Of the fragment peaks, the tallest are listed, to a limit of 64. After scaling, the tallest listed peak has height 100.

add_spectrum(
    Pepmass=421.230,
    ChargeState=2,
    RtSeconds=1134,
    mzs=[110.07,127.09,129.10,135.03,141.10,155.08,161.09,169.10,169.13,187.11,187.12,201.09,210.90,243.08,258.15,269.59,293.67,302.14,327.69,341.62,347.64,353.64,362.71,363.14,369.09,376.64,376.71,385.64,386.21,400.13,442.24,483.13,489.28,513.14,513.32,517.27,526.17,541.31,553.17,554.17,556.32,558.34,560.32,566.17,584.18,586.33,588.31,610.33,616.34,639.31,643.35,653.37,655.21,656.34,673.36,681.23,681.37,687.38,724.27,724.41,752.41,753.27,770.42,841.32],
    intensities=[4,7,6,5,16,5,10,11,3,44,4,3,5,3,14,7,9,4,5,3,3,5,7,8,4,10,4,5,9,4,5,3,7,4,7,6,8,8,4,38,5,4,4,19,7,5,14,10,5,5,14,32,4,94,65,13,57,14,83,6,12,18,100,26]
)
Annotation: 161.09 -> y2 +AA | 517.27 -> y5 +REA | 616.34 -> y6 +V | 673.36 -> y7 +G | 770.42 -> y8 +P | 169.10 -> b2 +AP | 610.33 -> b6 | 681.37 -> b7 +A | 752.41 -> b8 +A | 376.71 -> b8++ | 656.34 -> y7-NH3 | 141.10 -> a2 | 653.37 -> a7 | 724.41 -> a8 | 127.09 -> internal PG-CO | 155.08 -> internal PG | 201.09 -> internal EA | 442.24 -> internal GVRE
Top hit: APGVREAAA
Estimated confidence: secure
Modifications: none; Chemical formula: C35H60N12O12; Calculated monoisotopic mass: 840.4454 Da; Protein match: Pre-mRNA-splicing factor SPF27 (BCAS2, O75934); Residues: 25-33; Species: Homo sapiens; Neutral mass: 840.445 Da

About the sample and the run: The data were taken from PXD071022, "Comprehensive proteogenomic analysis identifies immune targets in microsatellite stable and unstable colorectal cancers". The analysed material came from Homo sapiens. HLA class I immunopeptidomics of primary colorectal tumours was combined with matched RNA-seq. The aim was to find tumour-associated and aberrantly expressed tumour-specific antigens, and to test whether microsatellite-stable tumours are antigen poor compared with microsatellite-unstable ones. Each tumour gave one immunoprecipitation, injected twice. Sample conditions: material: primary tumor tissue (large intestine); clinical group: mucinous adenocarcinoma; extract: HLA class I peptides (W6/32 immunoprecipitation). The workflow contained no protease digestion step. Mass spectrometer used: Orbitrap Ascend.